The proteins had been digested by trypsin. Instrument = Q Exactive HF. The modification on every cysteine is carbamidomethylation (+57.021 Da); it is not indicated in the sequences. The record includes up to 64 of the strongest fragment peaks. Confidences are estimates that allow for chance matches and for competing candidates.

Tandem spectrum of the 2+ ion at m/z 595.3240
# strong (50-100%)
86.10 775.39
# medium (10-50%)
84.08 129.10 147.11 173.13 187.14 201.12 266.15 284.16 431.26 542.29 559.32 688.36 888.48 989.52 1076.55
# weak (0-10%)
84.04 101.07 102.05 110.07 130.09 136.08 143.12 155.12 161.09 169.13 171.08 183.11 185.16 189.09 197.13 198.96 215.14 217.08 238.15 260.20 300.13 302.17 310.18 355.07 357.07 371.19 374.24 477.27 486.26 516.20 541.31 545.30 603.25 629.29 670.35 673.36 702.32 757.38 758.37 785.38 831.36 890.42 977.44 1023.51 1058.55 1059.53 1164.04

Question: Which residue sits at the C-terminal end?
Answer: It is lysine (K).

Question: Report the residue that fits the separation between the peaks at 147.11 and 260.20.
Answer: Peak-to-peak difference 113.09; matches leucine or isoleucine (L/I), residue mass 113.08.

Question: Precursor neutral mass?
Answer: 1188.633 Da, the result of (m/z minus 1.00728) times 2.

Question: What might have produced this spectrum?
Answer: ISTLSEQGNLK
Confidence: 0.99
Lower-ranked matches: -

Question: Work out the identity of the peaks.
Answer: 84.04 is Imm-E-H2O | 84.08 is Imm-K-NH3 | 86.10 is Imm-L/I | 101.07 is Imm-Q | 102.05 is Imm-E | 129.10 is y1-H2O | 130.09 is y1-NH3 | 147.11 is y1 | 161.09 is int ST-CO | 171.08 is int ST-H2O | 173.13 is a2 | 183.11 is b2-H2O | 187.14 is int TL-CO | 189.09 is int ST | 197.13 is int TL-H2O | 201.12 is b2 | 215.14 is int TL | 217.08 is int SE | 260.20 is y2 | 284.16 is b3-H2O | 300.13 is int QGN | 302.17 is b3 | 374.24 is y3 | 431.26 is y4 | 486.26 is y9-H2O++ | 542.29 is y5-NH3 | 559.32 is y5 | 670.35 is y6-H2O | 688.36 is y6 | 757.38 is y7-H2O | 758.37 is y7-NH3 | 775.39 is y7 | 888.48 is y8 | 989.52 is y9 | 1058.55 is y10-H2O | 1059.53 is y10-NH3 | 1076.55 is y10

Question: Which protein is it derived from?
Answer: Basement membrane-specific heparan sulfate proteoglycan core protein (A0A5K4F322), residues 4938 to 4948 (not unique: other genes encoding it, 1).

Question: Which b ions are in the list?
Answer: b2 and b3.